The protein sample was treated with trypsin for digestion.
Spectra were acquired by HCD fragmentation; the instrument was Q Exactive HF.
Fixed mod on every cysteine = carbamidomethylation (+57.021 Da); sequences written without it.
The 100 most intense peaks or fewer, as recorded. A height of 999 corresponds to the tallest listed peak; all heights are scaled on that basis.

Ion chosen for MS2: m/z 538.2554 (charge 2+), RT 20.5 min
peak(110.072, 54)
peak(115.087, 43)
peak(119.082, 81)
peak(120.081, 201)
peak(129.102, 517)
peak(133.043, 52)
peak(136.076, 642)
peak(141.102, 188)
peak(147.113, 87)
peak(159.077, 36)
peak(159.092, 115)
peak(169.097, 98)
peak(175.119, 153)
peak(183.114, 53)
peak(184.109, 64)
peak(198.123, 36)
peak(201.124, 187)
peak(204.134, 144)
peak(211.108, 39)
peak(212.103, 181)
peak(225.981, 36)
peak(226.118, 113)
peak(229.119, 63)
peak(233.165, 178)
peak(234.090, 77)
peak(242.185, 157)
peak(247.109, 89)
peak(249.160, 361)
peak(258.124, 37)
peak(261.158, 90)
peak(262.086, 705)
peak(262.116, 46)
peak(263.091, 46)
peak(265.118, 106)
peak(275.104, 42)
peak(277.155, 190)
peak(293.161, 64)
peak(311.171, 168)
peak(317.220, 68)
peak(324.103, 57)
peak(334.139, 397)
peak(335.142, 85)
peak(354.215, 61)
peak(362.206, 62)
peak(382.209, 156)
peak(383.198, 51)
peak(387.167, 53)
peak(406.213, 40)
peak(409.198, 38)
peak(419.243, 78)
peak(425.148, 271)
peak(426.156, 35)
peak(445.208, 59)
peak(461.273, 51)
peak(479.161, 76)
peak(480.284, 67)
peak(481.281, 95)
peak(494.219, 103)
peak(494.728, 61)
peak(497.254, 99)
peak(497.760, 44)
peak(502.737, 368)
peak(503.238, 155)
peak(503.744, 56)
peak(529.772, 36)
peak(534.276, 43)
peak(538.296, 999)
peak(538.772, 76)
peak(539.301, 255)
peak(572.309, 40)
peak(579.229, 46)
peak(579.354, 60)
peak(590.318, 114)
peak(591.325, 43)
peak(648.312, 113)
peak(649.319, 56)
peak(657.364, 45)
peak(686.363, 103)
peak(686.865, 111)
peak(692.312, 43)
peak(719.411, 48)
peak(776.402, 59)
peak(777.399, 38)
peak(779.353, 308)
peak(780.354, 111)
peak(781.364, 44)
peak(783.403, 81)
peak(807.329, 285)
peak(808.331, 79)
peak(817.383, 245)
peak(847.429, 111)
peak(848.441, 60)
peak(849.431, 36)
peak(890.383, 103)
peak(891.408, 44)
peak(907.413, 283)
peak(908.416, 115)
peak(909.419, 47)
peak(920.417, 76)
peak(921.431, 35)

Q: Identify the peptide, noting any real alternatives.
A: APQMNDIMR - 99%

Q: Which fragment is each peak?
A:
- 175.119: y1
- 419.243: y3
- 648.312: y5
- 779.353: y6
- 907.413: y7
- 502.737: y8^2
- 169.097: b2
- 890.383: y7-NH3
- 445.208: y7-H2O^2
- 494.219: y8-NH3^2
- 141.102: a2
- 503.238: y8^2+i
- 503.744: y8^2+2i
- 649.319: y5+i
- 780.354: y6+i
- 781.364: y6+2i
- 908.416: y7+i
- 909.419: y7+2i
Another precursor seems to contribute: EYGM[+15.9949]VYLGK [z=2] - y1 147.113, y2 204.134, y3 317.220, y4 480.284, y5 579.354, y7 783.403